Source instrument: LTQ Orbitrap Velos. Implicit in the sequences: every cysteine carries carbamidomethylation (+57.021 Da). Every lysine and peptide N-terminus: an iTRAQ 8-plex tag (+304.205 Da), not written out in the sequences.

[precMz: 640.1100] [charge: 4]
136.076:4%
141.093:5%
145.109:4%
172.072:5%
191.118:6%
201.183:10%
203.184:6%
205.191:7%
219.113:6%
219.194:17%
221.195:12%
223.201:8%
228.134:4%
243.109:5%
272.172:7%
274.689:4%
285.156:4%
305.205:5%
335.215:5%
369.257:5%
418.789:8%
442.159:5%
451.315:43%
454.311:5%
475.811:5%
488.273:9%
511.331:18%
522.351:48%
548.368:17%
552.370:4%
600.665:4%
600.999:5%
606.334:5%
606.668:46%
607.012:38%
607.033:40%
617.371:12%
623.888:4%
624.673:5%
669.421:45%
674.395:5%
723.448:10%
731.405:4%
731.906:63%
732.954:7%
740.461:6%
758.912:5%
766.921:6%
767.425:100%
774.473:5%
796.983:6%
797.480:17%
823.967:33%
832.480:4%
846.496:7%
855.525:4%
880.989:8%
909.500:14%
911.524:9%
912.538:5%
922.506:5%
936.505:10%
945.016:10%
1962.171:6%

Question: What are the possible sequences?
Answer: KVNAPDNDALNGAFAK
Confidence: very strong

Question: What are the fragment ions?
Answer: int. NG (172.072); int. AF-CO (191.118); int. AF (219.113); int. LN (228.134); int. NGA (243.109); int. VNA (285.156); y3++ (335.215); b1++ (369.257); b2++ (418.789); int. PDND (442.159); y1 (451.315); b3++ (475.811); b4++ (511.331); y2 (522.351); b6++ (617.371); y3 (669.421); b7++ (674.395); b8++ (731.906); y4 (740.461); b9-NH3++ (758.912); b9++ (767.425); y5 (797.480); b10++ (823.967); b11++ (880.989); b12++ (909.500); y6 (911.524); y6 isotope (912.538); b13-NH3++ (936.505); b13++ (945.016)

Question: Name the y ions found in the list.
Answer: y1, y2, y3, y4, y5 and y6.